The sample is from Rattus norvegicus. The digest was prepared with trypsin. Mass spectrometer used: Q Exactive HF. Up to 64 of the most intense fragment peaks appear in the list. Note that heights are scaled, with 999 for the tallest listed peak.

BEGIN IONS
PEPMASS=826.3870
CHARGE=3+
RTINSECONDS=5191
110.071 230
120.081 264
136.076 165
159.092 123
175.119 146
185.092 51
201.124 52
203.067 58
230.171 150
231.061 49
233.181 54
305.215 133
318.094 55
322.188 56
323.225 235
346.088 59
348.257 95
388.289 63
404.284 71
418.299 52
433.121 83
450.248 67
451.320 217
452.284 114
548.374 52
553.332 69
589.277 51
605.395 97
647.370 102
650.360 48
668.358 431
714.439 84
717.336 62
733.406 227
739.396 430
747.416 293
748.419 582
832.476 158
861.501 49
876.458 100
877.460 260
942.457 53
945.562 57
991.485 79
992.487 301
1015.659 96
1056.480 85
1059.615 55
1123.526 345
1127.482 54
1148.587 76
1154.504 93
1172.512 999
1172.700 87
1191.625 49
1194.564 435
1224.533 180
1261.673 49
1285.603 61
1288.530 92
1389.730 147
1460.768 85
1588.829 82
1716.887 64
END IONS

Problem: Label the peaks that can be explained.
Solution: y1 = 175.12, y2 = 322.19, y3 = 450.25, y5 = 650.36, y6 = 747.42, y7 = 876.46, y8 = 991.49, b1 = 452.28, b2 = 553.33, b3 = 668.36, b4 = 739.40, b7 = 1056.48, int. SDD = 318.09, int. DDD = 346.09, int. SDDD = 433.12, imm F = 120.08, intact tag = 305.22

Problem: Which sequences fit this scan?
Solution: [+304.2071]-FTDASDDDIAMDEPSLQFR
Confidence: 99%
Alternative assignments: none found

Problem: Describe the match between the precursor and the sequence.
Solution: A theoretical m/z of 826.3869 puts the error at +0.1 ppm.

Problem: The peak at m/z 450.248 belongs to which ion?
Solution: m/z 450.248 represents y3, namely the last 3 residues (QFR), charge 1+.